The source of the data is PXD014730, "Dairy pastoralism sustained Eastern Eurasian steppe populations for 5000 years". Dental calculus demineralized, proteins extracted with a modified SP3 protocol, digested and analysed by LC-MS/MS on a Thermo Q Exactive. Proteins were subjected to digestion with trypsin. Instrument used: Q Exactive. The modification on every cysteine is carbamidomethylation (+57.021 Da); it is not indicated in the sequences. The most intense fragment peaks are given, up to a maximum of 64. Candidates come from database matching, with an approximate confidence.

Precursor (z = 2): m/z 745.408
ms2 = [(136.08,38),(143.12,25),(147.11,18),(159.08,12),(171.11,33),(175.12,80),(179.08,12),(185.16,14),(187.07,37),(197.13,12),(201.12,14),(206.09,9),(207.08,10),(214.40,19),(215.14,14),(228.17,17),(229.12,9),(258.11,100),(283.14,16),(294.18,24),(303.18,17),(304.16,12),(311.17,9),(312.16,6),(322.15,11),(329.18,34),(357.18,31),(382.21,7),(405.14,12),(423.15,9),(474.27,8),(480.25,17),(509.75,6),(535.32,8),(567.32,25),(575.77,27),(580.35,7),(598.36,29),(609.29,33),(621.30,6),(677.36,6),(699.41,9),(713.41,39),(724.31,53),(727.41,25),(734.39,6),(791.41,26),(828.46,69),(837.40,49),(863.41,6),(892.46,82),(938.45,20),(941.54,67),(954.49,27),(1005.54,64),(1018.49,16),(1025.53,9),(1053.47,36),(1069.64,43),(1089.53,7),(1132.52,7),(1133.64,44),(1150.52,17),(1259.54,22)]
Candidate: GEAVKITGLM[Oxidation]GIER (almost certain)
Formula: C63H112N18O21S; Intensity explained: 55%; Backbone bonds with an ion: 11 of 13; Measured neutral mass: 1488.801 Da
Fragment assignments:
mz,ion
258.11,b3
892.46,y8
175.12,y1
828.46,y8-CH4SO
941.54,y9-CH4SO
1005.54,y9
1133.64,y10
1069.64,y10-CH4SO
713.41,prec-CH4SO²⁺
187.07,b2
329.18,a4
357.18,b4
598.36,b6
791.41,y7
727.41,y7-CH4SO
567.32,y10²⁺
159.08,a2
304.16,y2
699.41,b7
474.27,y4
535.32,y10-CH4SO²⁺
580.35,b6-H2O
621.30,y5
734.39,y6